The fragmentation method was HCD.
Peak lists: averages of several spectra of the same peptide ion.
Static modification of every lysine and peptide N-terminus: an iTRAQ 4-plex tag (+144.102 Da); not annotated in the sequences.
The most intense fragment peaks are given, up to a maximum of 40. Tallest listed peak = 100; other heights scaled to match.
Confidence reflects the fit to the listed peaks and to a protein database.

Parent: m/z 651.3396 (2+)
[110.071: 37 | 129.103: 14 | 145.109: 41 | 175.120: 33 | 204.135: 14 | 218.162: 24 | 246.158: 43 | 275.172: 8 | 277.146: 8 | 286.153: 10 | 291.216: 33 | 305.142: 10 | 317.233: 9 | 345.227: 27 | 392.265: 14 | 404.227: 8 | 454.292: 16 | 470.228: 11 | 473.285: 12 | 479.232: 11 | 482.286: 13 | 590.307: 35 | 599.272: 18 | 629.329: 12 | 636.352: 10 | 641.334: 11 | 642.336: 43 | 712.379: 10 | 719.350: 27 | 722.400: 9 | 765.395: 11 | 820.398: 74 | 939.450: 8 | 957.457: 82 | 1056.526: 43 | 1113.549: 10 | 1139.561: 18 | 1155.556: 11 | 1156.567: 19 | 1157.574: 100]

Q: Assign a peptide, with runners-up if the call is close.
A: TVHTEWTQR
P(correct): 0.99
Close rivals: none found

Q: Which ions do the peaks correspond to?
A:
imm H: 110.07
tag ion: 145.11
y1: 175.12
a1: 218.16
b1: 246.16
y2-NH3: 286.15
a2: 317.23
b2: 345.23
y3: 404.23
a3: 454.29
y7-H2O^2+: 470.23
y7^2+: 479.23
b3: 482.29
y4: 590.31
parent-H2O^2+: 642.34
b5: 712.38
y5: 719.35
y6: 820.40
y7-H2O: 939.45
y7: 957.46
y8: 1056.53

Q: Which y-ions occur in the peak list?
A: y1, y3, y4, y5, y6, y7 and y8.

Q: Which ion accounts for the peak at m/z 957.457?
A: The peak at m/z 957.457 is the ion y7, which here means the last 7 residues (HTEWTQR), charge 1+.

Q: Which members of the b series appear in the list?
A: b1, b2, b3 and b5.